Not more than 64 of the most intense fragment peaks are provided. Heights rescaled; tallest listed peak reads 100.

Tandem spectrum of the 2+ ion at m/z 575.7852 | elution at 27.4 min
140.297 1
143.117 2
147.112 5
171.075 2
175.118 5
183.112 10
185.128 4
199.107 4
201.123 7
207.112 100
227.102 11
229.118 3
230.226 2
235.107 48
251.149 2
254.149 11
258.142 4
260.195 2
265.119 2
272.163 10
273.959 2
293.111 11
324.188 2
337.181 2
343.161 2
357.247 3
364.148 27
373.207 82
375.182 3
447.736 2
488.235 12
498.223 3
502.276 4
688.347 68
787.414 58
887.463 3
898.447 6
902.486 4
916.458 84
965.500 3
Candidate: AYEVLSDPEK
Match probability: 0.99
PTMs: none; Share of listed intensity explained: 88%; Bonds covered: 6 of 9; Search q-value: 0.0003; Measured neutral mass: 1149.556 Da; Termini: one end was not made by the enzyme
Assignments: y1+ at 147.112, internal LS-H2O at 183.112, internal PE-CO at 199.107, internal LS at 201.123, a2+ at 207.112, internal PE at 227.102, internal EV at 229.118, b2+ at 235.107, y2-H2O+ at 258.142, internal YE-CO at 265.119, internal YE at 293.111, b3+ at 364.148, y3+ at 373.207, y4+ at 488.235, y6+ at 688.347, y7+ at 787.414, y8-H2O+ at 898.447, y8+ at 916.458

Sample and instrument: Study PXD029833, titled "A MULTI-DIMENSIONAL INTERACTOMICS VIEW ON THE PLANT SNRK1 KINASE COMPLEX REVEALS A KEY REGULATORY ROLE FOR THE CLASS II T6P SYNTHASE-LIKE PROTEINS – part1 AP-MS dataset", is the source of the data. Taxon: Arabidopsis thaliana. The proteins had been digested by trypsin.